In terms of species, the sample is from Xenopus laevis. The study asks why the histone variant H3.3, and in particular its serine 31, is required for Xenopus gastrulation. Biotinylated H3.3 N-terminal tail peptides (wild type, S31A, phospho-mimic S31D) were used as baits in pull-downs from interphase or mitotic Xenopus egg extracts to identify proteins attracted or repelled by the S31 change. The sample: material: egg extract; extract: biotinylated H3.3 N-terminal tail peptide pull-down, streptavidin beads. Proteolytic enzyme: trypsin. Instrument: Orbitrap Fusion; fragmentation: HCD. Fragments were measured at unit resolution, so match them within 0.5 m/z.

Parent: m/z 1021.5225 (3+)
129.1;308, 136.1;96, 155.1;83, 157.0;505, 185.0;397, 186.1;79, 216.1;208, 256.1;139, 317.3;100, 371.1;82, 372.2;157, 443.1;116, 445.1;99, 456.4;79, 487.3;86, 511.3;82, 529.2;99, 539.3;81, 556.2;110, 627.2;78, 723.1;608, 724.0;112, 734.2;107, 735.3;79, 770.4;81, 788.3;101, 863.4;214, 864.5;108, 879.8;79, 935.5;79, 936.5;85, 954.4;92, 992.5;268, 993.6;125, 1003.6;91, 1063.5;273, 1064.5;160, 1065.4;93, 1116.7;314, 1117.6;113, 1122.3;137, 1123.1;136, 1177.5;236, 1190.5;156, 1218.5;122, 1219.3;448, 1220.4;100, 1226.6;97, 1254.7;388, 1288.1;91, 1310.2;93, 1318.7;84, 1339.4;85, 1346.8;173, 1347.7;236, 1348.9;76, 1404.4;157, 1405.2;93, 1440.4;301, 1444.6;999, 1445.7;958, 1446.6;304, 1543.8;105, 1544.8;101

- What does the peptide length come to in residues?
  31 residues long.

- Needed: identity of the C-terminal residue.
  That is lysine (K).

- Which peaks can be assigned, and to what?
  317.3 y3 +GLK, 734.2 y7, 863.4 y8 +E, 1063.5 y10 +SI, 1177.5 y11 +N, 1347.7 y13 +GI, 1444.6 y14 +P, 723.1 y14^2+, 1543.8 y15 +V, 1116.7 y22^2+, 1190.5 y23^2+ +F, 1218.5 y24^2+ +G, 1346.8 y27^2+ +GQA, 1404.4 y28^2+ +D, 185.0 b2 +AI, 256.1 b3 +A, 371.1 b4 +D, 556.2 b6 +GQ, 627.2 b7 +A, 129.1 y1-H2O, 539.3 b6-NH3, 157.0 a2, 936.5 y18^2+ or y28^3+, 864.5 y8 13C, 1064.5 y10 13C, 1348.9 y13 13C, 1445.7 y14 13C, 1544.8 y15 13C

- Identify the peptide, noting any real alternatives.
  #1 AIADGQAGFGSDTLSKVPGINSIEQGMTGLK, almost certain, 99%

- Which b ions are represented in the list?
  b2, b3, b4, b6 and b7.

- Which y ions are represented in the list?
  y3, y7, y8, y10, y11, y13, y14, y15, y22, y23, y24, y27 and y28.

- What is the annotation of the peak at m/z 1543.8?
  Ion: y15. m/z: 1543.8. Corresponds to the last 15 residues (VPGINSIEQGMTGLK), charge 1+.

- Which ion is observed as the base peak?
  m/z 1444.6 is assigned as y14, that is, the last 14 residues (PGINSIEQGMTGLK), charge 1+.